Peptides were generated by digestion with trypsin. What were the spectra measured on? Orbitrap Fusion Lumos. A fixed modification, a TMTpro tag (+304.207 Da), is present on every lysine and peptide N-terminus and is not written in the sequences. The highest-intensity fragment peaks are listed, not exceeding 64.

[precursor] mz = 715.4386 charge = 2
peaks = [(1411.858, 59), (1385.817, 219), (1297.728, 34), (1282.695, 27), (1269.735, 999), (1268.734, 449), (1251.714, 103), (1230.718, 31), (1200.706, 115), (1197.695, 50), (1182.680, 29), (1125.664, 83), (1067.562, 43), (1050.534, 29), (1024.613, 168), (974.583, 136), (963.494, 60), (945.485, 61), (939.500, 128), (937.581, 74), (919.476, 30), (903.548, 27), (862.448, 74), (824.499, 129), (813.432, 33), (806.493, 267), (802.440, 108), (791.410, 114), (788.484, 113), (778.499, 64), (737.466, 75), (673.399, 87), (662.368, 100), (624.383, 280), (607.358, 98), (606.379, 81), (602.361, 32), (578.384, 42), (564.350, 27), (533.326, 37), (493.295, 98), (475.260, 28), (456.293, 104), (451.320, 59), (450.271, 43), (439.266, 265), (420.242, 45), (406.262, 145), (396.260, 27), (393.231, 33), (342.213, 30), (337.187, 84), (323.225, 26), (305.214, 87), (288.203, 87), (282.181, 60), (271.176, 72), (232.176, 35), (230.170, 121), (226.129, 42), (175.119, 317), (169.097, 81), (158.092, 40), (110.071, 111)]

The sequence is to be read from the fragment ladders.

Precursor m/z 715.4386, charge 2+, neutral mass 1428.863 Da.

y ladder (C-terminus first), start = water + proton (19.018):
y1 175.119: +156.101 = R
y2 288.203: +113.084 = L/I
y4 456.293: +168.090 = tentatively A + P, order unknown
y6 624.383: +168.090 = tentatively A + P, order unknown
y7 737.466: +113.083 = L/I
y8 824.499: +87.033 = S
y9 937.581: +113.082 = L/I
y10 1024.613: +87.032 = S
Between the last y ion and the whole peptide (MH+): 405.26 = T with the terminal +304.21

Reading from the N-terminal end, the b series starts at a proton (1.007):
b1 406.262: +405.255 = T with the terminal +304.21
b2 493.295: +87.033 = S
b3 606.379: +113.084 = L/I
b5 806.493: +200.114 = tentatively L/I + S, or T + V, order unknown
b6 903.548: +97.055 = P
b7 974.583: +71.035 = A

Combined: TSLSLPA[168.090 Da]LR. These steps give only the mass of each gap. L = Leu or Ile.

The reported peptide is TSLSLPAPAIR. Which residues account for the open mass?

Gap 168.090 -> PA (168.090)
The whole peptide comes to 1428.863 Da, against 1428.863 measured.

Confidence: 0.99
Marked peaks:
| m/z | ion |
|---|---|
| 158.092 | y1-NH3 |
| 175.119 | y1 |
| 271.176 | y2-NH3 |
| 282.181 | LPA internal |
| 288.203 | y2 |
| 305.214 | tag ion |
| 337.187 | PAPA internal |
| 342.213 | y3-NH3 |
| 406.262 | b1 |
| 439.266 | y4-NH3 |
| 450.271 | PAPAI internal |
| 456.293 | y4 |
| 493.295 | b2 |
| 578.384 | a3 |
| 606.379 | b3 |
| 607.358 | y6-NH3 |
| 624.383 | y6 |
| 737.466 | y7 |
| 778.499 | a5 |
| 788.484 | b5-H2O |
| 806.493 | b5 |
| 824.499 | y8 |
| 903.548 | b6 |
| 937.581 | y9 |
| 974.583 | b7 |
| 1024.613 | y10 |